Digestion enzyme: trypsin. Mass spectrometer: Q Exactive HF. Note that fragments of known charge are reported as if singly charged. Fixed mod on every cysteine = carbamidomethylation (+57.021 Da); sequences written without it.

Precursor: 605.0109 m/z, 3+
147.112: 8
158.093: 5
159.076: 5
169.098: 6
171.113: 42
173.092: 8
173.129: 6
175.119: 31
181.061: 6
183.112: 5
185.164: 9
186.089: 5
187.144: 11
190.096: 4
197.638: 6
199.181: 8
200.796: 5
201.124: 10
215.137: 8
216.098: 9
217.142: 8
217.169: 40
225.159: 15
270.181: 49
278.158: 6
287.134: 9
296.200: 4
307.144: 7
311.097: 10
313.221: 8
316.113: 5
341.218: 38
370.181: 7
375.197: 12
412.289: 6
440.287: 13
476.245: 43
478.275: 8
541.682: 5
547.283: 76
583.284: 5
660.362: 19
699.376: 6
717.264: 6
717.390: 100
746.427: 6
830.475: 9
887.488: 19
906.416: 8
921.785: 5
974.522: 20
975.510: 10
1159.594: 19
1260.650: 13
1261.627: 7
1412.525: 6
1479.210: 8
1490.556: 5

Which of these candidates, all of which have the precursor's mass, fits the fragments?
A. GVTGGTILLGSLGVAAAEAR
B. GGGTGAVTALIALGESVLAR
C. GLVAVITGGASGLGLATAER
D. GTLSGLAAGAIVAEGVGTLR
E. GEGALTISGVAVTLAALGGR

Candidate C. b and y ions with a match: 2 for A, 1 for B, 15 for C, 2 for D and 1 for E.

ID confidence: 0.99
Assigned peaks: 175.12 [y1]; 375.20 [y3]; 476.25 [y4]; 547.28 [y5]; 660.36 [y6]; 717.39 [y7]; 830.48 [y8]; 887.49 [y9]; 974.52 [y10]; 1159.59 [y13]; 1260.65 [y14]; 171.11 [b2]; 270.18 [b3]; 341.22 [b4]; 440.29 [b5]; 158.09 [y1-NH3]; 287.13 [y2-NH3]; 699.38 [y7-H2O]; 313.22 [a4]; 412.29 [a5]; 159.08 [int. TG]; 173.09 [int. AT]; 187.14 [int. IT-CO]; 215.14 [int. IT]; 216.10 [int. TGG]